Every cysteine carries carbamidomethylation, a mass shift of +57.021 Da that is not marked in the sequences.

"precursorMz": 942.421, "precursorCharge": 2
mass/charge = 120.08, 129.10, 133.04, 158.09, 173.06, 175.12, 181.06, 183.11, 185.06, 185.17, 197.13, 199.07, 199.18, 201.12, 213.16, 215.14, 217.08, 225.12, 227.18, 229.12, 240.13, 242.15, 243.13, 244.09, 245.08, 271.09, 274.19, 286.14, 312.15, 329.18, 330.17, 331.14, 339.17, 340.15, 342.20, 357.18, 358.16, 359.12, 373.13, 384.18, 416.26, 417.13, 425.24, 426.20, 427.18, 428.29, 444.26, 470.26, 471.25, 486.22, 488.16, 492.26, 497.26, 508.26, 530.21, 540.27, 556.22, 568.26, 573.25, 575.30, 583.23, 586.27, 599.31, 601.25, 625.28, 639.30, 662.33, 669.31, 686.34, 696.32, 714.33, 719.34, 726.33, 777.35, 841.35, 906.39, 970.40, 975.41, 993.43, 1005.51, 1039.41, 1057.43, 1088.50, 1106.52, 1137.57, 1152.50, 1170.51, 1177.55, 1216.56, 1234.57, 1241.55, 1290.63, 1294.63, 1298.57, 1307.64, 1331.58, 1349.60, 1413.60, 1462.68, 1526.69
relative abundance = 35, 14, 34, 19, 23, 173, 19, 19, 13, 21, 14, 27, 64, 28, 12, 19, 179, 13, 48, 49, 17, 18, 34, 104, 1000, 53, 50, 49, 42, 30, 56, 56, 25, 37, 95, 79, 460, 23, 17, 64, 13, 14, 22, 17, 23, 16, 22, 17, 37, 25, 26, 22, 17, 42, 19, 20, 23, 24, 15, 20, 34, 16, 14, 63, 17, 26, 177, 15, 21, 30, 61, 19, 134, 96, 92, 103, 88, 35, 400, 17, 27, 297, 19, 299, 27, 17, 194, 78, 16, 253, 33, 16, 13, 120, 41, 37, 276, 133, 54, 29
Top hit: DELLDGALSEDSMSM[Oxidation]VR
Certainty: possible
Could also be: DELLDGALSEDSM[Oxidation]SMVR (possible)
The doubt is over which residue is modified.
Neutral mass: 1882.827 Da
Peak annotations (top candidate):
- 175.12: y1
- 274.19: y2
- 508.26: y4
- 639.30: y5
- 726.33: y6
- 841.35: y7
- 970.40: y8
- 1057.43: y9
- 1170.51: y10
- 1241.55: y11
- 1298.57: y12
- 1413.60: y13
- 1526.69: y14
- 245.08: b2
- 358.16: b3
- 471.25: b4
- 586.27: b5
- 714.33: b7
- 158.09: y1-NH3
- 444.26: y4-CH4SO
- 575.30: y5-CH4SO
- 662.33: y6-CH4SO
- 777.35: y7-CH4SO
- 906.39: y8-CH4SO
- 993.43: y9-CH4SO
- 1039.41: y9-H2O
- 1106.52: y10-CH4SO
- 1152.50: y10-H2O
- 1177.55: y11-CH4SO
- 1234.57: y12-CH4SO
- 1349.60: y13-CH4SO
- 1462.68: y14-CH4SO
- 340.15: b3-H2O
- 568.26: b5-H2O
- 625.28: b6-H2O
- 696.32: b7-H2O
- 217.08: a2
- 330.17: a3
- 686.34: a7
- 173.06: internal DG
- 183.11: internal LS-H2O
- 199.18: internal LL-CO
- 201.12: internal LS
- 215.14: internal EL-CO
- 225.12: internal EL-H2O
- 227.18: internal LL
- 229.12: internal LD
- 242.15: internal GAL
- 243.13: internal EL
- 244.09: internal DGA
- 286.14: internal LDG
- 329.18: internal GALS
- 342.20: internal LLD
- 357.18: internal LDGA

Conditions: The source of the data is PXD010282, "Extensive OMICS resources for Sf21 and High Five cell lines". Organisms in this study: Spodoptera frugiperda and Trichoplusia ni. Conditions of this sample: strain: Sf21; material: cells; extract: tryptic peptides, high pH reversed-phase prefractionated; method: MaxQuant Andromeda peak list, HCD FTMS. The proteins were cleaved with trypsin. The peak lists were processed by MaxQuant, which moves fragments of known charge to their 1+ m/z.